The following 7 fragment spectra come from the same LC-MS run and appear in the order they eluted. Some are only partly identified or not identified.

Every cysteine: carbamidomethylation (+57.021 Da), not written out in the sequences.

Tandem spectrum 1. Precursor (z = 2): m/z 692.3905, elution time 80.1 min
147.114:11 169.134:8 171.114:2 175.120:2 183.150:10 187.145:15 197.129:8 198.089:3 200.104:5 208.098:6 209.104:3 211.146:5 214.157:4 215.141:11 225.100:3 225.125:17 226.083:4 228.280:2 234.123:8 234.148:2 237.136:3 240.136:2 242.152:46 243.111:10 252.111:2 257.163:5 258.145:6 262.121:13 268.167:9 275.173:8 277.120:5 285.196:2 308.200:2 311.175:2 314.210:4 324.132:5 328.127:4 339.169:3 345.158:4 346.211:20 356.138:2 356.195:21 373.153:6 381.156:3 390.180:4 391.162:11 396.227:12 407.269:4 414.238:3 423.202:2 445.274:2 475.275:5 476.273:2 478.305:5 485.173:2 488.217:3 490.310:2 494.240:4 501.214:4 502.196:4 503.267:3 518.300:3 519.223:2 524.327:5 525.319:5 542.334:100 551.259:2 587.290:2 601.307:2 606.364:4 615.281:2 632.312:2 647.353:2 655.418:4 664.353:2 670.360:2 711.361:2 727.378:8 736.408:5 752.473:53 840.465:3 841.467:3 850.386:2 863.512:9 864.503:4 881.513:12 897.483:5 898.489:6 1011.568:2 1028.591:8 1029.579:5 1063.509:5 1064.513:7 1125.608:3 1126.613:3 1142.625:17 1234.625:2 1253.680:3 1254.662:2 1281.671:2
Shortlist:
1) IQNFEPIPVAQK - near certain
Calculated monoisotopic mass: 1382.7558 Da
Mass error: +7.7 ppm
Bond coverage: 9 of 11
Order not fixed by the main ion series: I1-Q2, P8-V9
Labelled peaks:
m/z 542.334: y5
m/z 752.473: y7
m/z 242.152: b2
m/z 356.195: b3
m/z 346.211: y3
m/z 1142.625: y10
m/z 225.125: b2-NH3
m/z 262.121: int. NF
m/z 881.513: y8
m/z 396.227: int. PVAQ
m/z 147.114: y1
m/z 391.162: int. NFE
m/z 243.111: int. QN
m/z 183.150: int. PI-CO
m/z 268.167: int. PVA
m/z 863.512: y8-H2O
m/z 1028.591: y9
m/z 197.129: int. PV
m/z 169.134: int. PV-CO
m/z 275.173: y2
m/z 373.153: int. NFE-H2O
m/z 258.145: y2-NH3
m/z 277.120: int. FE
m/z 211.146: int. PI
m/z 257.163: y2-H2O
m/z 478.305: int. PIPVA
m/z 200.104: int. AQ
m/z 407.269: int. PIPV
m/z 390.180: int. QNF
m/z 606.364: int. PIPVAQ
m/z 214.157: a2
m/z 655.418: y6
m/z 503.267: b4
m/z 1126.613: y10-NH3 13C
m/z 339.169: b3-NH3
m/z 488.217: int. NFEP
m/z 1125.608: y10-NH3
m/z 308.200: int. PIP
m/z 519.223: int. QNFE
m/z 632.312: b5
m/z 1011.568: y9-NH3
m/z 171.114: int. VA
m/z 615.281: b5-NH3
Likely also present: TLVVHADPDDLGLGGHELSK (3+, m/z 691.69): b2 215.141, y2 234.148, b3 314.210, y4 476.273, y6 670.360, y7 727.378, b7 736.408, y8 840.465, y9 897.483, b10 1063.509

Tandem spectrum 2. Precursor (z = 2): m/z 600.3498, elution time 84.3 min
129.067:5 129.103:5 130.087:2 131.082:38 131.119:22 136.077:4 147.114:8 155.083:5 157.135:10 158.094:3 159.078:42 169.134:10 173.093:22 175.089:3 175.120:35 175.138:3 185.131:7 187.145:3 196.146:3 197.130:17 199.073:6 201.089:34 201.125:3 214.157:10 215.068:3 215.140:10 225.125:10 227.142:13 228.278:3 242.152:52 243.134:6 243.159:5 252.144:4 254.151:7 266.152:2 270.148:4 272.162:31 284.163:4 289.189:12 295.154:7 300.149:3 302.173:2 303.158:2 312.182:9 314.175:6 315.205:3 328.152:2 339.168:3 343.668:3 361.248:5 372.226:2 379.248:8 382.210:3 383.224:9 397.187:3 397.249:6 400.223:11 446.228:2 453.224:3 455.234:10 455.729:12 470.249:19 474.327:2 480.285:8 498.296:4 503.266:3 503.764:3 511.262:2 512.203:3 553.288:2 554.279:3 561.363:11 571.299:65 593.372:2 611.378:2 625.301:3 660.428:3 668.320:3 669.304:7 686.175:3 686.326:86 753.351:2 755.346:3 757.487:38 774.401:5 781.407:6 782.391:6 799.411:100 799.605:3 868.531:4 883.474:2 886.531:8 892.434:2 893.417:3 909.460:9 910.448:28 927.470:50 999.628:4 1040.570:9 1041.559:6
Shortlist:
1) AEIEPVSLTIK - very likely
Calculated monoisotopic mass: 1198.6809 Da
Mass error: +3.5 ppm
Bond coverage: 8 of 10
Order not fixed by the main ion series: A1-E2, T9-I10
Labelled peaks:
m/z 757.487: y7
m/z 201.089: b2
m/z 173.093: a2
m/z 561.363: y5
m/z 379.248: y7^2+
m/z 886.531: y8
m/z 147.114: y1
m/z 314.175: b3
m/z 361.248: y3
m/z 129.103: y1-H2O
m/z 660.428: y6
m/z 130.087: y1-NH3
m/z 474.327: y4

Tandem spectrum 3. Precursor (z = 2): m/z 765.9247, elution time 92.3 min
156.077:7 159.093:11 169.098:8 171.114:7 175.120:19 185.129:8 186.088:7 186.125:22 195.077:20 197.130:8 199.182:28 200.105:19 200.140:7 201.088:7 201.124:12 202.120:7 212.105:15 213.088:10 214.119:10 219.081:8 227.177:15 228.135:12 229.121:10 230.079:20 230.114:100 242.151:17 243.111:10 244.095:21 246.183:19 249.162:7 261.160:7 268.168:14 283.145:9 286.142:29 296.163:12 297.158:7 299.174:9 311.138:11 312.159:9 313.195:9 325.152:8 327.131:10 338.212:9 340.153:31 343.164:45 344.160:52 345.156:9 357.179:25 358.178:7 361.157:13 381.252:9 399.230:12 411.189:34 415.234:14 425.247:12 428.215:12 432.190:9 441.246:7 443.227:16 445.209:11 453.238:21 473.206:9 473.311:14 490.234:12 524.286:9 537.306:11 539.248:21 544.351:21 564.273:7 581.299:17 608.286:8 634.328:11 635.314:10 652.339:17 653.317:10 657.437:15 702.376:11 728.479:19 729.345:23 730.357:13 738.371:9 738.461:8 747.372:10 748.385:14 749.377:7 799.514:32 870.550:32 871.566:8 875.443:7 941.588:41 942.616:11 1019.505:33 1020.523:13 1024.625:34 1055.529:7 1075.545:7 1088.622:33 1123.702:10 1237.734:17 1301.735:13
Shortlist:
1) TQNVM(+15.99)AAAAIANIVK - near certain
Calculated monoisotopic mass: 1529.8236 Da
Mass error: +7.4 ppm
Bond coverage: 11 of 14
Order not fixed by the main ion series: T1-Q2, N12-I13, V14-K15
Labelled peaks:
m/z 230.114: b2
m/z 344.160: b3
m/z 941.588: y10
m/z 1024.625: y11-CH4SO
m/z 1088.622: y11
m/z 870.550: y9
m/z 799.514: y8
m/z 544.351: y5
m/z 728.479: y7
m/z 246.183: y2
m/z 1237.734: y13-CH4SO
m/z 443.227: b4
m/z 212.105: b2-H2O
m/z 657.437: y6
m/z 415.234: a4
m/z 473.311: y4
m/z 1301.735: y13
m/z 361.157: int. NVM(+15.99)
m/z 1123.702: y12-CH4SO
m/z 327.131: b3-NH3
m/z 214.119: int. AAA
m/z 213.088: b2-NH3
m/z 299.174: int. IAN
m/z 202.120: a2

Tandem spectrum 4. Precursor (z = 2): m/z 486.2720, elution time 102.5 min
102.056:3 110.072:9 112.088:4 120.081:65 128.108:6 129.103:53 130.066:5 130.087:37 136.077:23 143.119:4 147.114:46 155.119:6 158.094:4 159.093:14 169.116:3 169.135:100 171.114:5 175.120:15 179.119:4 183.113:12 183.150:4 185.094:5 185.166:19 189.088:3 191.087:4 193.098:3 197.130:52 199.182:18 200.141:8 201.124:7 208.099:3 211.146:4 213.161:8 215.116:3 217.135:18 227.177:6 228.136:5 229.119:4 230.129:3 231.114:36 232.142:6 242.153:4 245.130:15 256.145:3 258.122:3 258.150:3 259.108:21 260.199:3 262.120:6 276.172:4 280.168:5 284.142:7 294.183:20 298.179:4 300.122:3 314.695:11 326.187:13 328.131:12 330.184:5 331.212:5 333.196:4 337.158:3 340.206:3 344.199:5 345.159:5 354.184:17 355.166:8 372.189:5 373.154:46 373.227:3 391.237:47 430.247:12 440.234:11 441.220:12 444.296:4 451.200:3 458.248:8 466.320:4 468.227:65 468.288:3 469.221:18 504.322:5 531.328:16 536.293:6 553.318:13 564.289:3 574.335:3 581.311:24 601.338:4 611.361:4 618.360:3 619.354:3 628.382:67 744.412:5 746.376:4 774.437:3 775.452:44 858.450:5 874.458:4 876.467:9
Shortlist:
1) IIEWPWK - very likely
Calculated monoisotopic mass: 970.5276 Da
Mass error: +1.9 ppm
Bond coverage: 5 of 6
Order not fixed by the main ion series: E3-W4
Labelled peaks:
m/z 129.103: y1-H2O
m/z 147.114: y1
m/z 130.087: y1-NH3
m/z 199.182: a2
m/z 159.093: W immonium
m/z 430.247: y3
m/z 227.177: b2
m/z 858.450: y6
m/z 333.196: y2
m/z 102.056: E immonium

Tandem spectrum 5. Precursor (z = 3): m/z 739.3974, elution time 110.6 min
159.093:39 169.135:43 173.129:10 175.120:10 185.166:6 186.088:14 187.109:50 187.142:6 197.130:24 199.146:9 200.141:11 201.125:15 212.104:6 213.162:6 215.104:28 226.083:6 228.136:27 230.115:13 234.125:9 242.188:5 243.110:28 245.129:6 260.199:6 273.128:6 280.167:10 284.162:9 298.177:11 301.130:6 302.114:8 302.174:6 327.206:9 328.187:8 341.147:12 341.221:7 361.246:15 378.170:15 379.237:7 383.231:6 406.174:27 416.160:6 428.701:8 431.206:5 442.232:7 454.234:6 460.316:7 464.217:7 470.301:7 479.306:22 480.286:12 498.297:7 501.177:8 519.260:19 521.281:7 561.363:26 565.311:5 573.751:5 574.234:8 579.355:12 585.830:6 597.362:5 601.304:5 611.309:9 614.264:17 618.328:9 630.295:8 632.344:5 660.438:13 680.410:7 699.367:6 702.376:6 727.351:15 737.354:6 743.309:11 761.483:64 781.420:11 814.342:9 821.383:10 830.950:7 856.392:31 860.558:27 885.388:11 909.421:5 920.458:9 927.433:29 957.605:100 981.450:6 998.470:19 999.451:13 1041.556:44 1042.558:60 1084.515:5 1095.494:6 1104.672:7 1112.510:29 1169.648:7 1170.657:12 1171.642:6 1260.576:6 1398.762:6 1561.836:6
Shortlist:
1) LPNECLEAANFPVTVTVTLK - near certain
Calculated monoisotopic mass: 2215.1559 Da
Mass error: +6.5 ppm
Bond coverage: 15 of 19
Order not fixed by the main ion series: L1-E4, L19-K20
Labelled peaks:
m/z 957.605: y9
m/z 761.483: y7
m/z 856.392: b7
m/z 1112.510: b10
m/z 927.433: b8
m/z 860.558: y8
m/z 561.363: y5
m/z 479.306: y9^2+
m/z 998.470: b9
m/z 614.264: b5
m/z 361.246: y3
m/z 727.351: b6
m/z 660.438: y6
m/z 341.147: int. PNE
m/z 298.177: int. PVT
m/z 743.309: int. PNECLE
m/z 280.167: int. PVT-H2O
m/z 284.162: int. TVT-H2O
m/z 501.177: int. PNEC
m/z 470.301: y9-H2O^2+
m/z 498.297: int. PVTVT
m/z 1104.672: y10
m/z 460.316: y4
m/z 302.174: int. TVT
m/z 1095.494: b10-NH3
m/z 454.234: b4
m/z 260.199: y2
m/z 981.450: b9-NH3
m/z 597.362: int. PVTVTV
m/z 242.188: y2-H2O
m/z 909.421: b8-H2O
m/z 1084.515: a10
Likely also present: DVLNLVYDIKPELHINYR (3+, m/z 738.74): y1 175.120, b2 215.104, b3 328.187, b4 442.232, y4 565.311, y5 702.376, y8 1041.556, y9 1169.648

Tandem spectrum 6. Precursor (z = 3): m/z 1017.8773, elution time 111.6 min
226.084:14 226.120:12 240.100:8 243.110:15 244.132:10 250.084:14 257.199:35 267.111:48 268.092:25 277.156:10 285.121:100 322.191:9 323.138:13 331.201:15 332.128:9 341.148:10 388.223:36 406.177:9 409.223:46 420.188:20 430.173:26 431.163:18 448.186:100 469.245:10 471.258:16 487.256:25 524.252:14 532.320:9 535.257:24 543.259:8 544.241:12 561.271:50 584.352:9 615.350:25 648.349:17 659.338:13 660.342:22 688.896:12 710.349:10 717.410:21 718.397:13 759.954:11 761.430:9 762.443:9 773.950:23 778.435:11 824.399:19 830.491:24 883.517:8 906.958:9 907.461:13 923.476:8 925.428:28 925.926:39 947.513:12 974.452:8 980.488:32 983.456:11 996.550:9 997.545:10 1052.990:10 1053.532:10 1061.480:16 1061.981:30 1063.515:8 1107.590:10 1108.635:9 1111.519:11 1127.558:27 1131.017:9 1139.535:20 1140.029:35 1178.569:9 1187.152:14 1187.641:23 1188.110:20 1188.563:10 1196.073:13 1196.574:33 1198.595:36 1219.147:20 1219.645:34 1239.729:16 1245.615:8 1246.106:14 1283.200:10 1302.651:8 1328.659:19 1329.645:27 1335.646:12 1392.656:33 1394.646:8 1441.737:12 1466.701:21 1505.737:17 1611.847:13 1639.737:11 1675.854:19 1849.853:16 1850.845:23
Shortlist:
1) DDKKKPVALLMHGLLGSADDWLLM(+15.99)GPSK - near certain
Calculated monoisotopic mass: 3050.5933 Da
Mass error: +5.5 ppm
Bond coverage: 14 of 27
Order not fixed by the main ion series: D1-K4, P6-M11, S17-D20, P26-K28
Labelled peaks:
m/z 388.223: y4
m/z 1219.645: y23^2+ 13C
m/z 1392.656: y13
m/z 487.256: b4
m/z 615.350: b5
m/z 535.257: y5
m/z 830.491: b15^2+
m/z 773.950: b14^2+
m/z 717.410: b13^2+
m/z 1219.147: y23^2+
m/z 1328.659: y13-CH4SO
m/z 1675.854: y16
m/z 648.349: y6
m/z 1505.737: y14
m/z 1239.729: b11
m/z 471.258: y5-CH4SO
m/z 331.201: y3
m/z 1187.152: y23-CH4SO^2+
m/z 1611.847: y16-CH4SO
m/z 907.461: y17^2+ 13C
m/z 947.513: y8
m/z 688.896: b12^2+
m/z 1335.646: y12
m/z 469.245: b4-H2O
m/z 1283.200: y24^2+
m/z 244.132: b4^2+
m/z 341.148: b3-H2O
m/z 996.550: precursor-CH4SO^3+
m/z 761.430: y7
m/z 906.958: y17^2+
m/z 883.517: y8-CH4SO

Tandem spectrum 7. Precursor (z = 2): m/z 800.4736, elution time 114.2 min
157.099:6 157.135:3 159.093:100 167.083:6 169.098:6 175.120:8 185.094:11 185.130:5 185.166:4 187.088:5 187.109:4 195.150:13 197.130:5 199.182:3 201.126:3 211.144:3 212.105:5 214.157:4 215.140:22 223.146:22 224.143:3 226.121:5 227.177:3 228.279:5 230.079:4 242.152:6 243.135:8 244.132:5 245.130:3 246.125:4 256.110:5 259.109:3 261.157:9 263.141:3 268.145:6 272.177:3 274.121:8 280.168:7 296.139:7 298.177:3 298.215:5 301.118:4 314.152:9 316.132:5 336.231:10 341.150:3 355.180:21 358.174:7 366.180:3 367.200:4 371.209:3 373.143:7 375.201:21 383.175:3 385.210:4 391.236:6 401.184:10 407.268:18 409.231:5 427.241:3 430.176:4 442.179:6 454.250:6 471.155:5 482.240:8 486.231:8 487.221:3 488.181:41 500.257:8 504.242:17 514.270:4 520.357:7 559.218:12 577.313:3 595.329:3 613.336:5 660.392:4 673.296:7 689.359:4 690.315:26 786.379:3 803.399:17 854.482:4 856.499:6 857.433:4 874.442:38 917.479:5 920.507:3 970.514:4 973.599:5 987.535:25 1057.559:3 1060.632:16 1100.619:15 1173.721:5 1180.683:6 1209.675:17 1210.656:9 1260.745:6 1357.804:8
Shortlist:
1) EIPSISVALTLESLK - toss-up
Labelled peaks:
m/z 215.140: a2
m/z 1060.632: y10
m/z 1357.804: y13
m/z 243.135: b2
m/z 1260.745: y12
m/z 1173.721: y11
m/z 973.599: y9

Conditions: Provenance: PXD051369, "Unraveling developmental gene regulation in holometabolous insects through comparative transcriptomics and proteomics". The sample analysed here came from Bombyx mori. Sample conditions: material: whole animal; time: egg, freshly laid (white); stage: egg. Protease: trypsin. Data were collected with HCD fragmentation on Orbitrap Exploris 480.